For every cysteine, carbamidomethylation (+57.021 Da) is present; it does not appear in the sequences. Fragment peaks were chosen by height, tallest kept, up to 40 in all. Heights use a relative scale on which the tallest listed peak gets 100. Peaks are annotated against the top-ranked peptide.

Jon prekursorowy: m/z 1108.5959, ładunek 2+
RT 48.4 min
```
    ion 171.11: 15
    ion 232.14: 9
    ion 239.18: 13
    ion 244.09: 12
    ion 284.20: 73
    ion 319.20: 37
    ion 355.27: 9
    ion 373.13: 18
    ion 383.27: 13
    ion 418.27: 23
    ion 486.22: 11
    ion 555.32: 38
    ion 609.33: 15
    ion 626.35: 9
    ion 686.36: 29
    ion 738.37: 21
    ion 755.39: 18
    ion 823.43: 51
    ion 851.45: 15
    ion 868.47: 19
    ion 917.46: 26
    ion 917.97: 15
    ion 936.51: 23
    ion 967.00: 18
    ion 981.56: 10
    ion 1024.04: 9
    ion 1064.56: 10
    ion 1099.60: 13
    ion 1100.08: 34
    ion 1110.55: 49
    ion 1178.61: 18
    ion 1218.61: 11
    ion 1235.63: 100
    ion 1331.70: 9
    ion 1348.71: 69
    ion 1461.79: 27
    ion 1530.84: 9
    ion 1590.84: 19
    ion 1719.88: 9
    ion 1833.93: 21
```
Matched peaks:
y3 319.20
y4 418.27
y5 555.32
y6 686.36
y7 823.43
y8 936.51
y9 1064.56
y10 1178.61
y11 1235.63
y12 1348.71
y13 1461.79
y14 1590.84
y15 1719.88
y16 1833.93
y17^2 967.00
b2 171.11
b3 284.20
b4 383.27
b6 626.35
b7 755.39
b8 868.47
b9 981.56
y11-17 1218.61
y12-17 1331.70
b6-17 609.33
b7-17 738.37
b8-17 851.45
a4 355.27
p-18^2 1099.60
p-17^2 1100.08
int(NE) 244.09
int(NEE) 373.13
int(NEEI) 486.22
Top candidate: GLLVNEEILGNQIHMHVTAK
Chance of being right: 99%
Elemental formula: C97H162N28O29S
Theoretical neutral mass: 2215.1783 Da
Mass error: -0.5 ppm
Share of listed intensity explained: 86%
Bond coverage: 16 of 19
Neutral mass: 2215.177 Da
Order not fixed by the main ion series: G1-L2, T18-K20

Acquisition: Sampled organism(s): Homo sapiens. The protease used was trypsin. Spectra were acquired by HCD fragmentation.